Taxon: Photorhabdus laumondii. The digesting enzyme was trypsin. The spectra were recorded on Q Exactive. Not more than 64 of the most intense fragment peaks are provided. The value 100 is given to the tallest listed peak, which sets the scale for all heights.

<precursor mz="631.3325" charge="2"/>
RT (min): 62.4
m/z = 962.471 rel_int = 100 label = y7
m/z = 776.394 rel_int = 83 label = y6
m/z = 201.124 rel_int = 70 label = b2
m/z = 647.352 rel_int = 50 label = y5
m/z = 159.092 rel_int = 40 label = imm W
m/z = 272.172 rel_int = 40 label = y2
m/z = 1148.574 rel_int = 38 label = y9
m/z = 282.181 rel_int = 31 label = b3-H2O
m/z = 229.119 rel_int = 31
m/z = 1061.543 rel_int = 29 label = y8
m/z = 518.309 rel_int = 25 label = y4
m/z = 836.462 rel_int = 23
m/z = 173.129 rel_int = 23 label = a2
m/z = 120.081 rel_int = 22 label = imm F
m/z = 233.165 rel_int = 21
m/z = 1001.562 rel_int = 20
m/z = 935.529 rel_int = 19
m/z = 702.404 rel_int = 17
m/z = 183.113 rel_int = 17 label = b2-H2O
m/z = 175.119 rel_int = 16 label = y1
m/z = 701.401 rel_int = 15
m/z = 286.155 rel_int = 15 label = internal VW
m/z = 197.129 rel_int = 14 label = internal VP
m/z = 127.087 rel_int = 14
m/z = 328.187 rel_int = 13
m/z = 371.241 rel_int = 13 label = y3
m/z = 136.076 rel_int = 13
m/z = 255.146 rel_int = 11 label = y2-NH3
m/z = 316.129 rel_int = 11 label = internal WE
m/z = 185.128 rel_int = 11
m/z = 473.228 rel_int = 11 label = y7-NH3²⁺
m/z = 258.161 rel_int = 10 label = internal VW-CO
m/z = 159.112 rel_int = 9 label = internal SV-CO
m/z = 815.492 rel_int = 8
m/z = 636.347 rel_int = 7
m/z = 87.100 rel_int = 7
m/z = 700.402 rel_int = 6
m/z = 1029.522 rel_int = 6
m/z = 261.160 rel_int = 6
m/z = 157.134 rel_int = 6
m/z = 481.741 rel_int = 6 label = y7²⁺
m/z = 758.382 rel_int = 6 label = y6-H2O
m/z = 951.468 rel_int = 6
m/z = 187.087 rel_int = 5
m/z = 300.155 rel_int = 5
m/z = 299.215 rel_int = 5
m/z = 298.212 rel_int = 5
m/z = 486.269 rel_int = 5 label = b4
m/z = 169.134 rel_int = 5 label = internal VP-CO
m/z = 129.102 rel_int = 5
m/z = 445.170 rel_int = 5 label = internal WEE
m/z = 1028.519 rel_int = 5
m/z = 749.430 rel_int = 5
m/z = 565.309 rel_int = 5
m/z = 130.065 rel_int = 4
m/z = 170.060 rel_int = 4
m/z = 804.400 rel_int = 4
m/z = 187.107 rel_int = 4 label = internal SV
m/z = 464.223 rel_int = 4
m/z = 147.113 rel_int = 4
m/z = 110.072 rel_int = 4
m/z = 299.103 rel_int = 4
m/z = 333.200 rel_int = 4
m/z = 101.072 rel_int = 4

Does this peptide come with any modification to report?
No reportable modification.

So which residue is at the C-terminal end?
R = arginine.

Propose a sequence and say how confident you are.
{"ISVWEEFVPR": "very high"}

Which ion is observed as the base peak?
That's y7 at m/z 962.471, in other words the last 7 residues (WEEFVPR), charge 1+.

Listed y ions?
y1, y2, y3, y4, y5, y6, y7, y8 and y9.